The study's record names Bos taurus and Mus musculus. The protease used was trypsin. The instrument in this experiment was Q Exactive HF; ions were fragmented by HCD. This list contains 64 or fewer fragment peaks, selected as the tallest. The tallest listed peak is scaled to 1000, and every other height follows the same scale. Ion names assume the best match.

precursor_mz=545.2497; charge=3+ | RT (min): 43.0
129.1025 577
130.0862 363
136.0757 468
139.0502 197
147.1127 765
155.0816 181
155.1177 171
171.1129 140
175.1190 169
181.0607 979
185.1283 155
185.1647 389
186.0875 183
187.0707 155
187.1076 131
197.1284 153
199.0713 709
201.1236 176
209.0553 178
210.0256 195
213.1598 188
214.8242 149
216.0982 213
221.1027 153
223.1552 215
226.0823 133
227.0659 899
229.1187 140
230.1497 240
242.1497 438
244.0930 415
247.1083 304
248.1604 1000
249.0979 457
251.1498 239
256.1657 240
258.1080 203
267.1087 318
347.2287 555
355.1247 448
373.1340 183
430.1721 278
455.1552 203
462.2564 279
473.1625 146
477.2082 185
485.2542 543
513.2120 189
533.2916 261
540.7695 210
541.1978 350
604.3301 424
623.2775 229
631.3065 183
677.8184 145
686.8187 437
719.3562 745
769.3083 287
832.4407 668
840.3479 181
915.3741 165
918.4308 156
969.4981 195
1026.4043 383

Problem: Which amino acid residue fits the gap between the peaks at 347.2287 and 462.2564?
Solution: For a gap of 115.0277, the match is aspartate (D), with residue mass 115.0269.

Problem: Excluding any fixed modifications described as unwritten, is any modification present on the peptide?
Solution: No, none to report.

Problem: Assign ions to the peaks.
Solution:
* 147.11 = y1 +K
* 248.16 = y2 +T
* 347.23 = y3 +V
* 462.26 = y4 +D
* 533.29 = y5 +A
* 604.33 = y6 +A
* 719.36 = y7 +D
* 832.44 = y8 +L
* 969.50 = y9 +H
* 485.25 = y9^2
* 631.31 = y11^2 +YE
* 373.13 = b3 +EDQ
* 129.10 = y1-H2O
* 130.09 = y1-NH3
* 230.15 = y2-H2O
* 540.77 = y10-H2O^2
* 686.82 = y12-NH3^2
* 227.07 = b2-H2O
* 355.12 = b3-H2O
* 187.07 = int(DA)
* 201.12 = int(VT)
* 216.10 = int(DQ-CO)
* 223.16 = int(HL-CO)
* 229.12 = int(LD)
* 244.09 = int(DQ)
* 249.10 = int(EH-H2O)
* 251.15 = int(HL)
* 258.11 = int(DAA)
* 267.11 = int(EH)
* 430.17 = int(YEH)
* 136.08 = immonium Y

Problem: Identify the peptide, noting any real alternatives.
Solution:
1) EDQYEHLDAADVTK (prob. 99%)

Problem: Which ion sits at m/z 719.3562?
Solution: m/z 719.3562 is y7: the last 7 residues (DAADVTK), charge 1+.

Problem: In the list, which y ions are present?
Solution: y1, y2, y3, y4, y5, y6, y7, y8, y9 and y11.